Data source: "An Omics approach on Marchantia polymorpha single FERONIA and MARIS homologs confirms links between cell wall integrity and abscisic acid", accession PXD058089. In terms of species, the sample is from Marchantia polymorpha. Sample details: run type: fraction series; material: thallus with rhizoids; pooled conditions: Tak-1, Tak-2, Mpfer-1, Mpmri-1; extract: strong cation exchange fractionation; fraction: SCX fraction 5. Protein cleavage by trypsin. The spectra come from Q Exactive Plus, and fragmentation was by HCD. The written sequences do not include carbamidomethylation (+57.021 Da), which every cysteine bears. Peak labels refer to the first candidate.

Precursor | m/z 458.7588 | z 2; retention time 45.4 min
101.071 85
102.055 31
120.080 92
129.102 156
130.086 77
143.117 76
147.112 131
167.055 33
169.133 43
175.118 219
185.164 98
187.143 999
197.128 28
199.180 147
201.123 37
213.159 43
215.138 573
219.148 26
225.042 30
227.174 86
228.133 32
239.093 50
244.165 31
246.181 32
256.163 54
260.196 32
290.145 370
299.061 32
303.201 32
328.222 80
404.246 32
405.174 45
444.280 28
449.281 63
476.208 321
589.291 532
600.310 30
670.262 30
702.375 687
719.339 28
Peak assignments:
175.118	y1+
290.145	y2+
405.174	y3+
476.208	y4+
589.291	y5+
702.375	y6+
215.138	b2+
328.222	b3+
197.128	b2-H2O+
187.143	a2+
199.180	internal LI-CO
227.174	internal LI
Top hit: TLIIADDR 0.99
Mass error: +0.5 ppm; Matched intensity: 74%; Cleavages seen: 6 of 7; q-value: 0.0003; Order taken from the database: T1-L2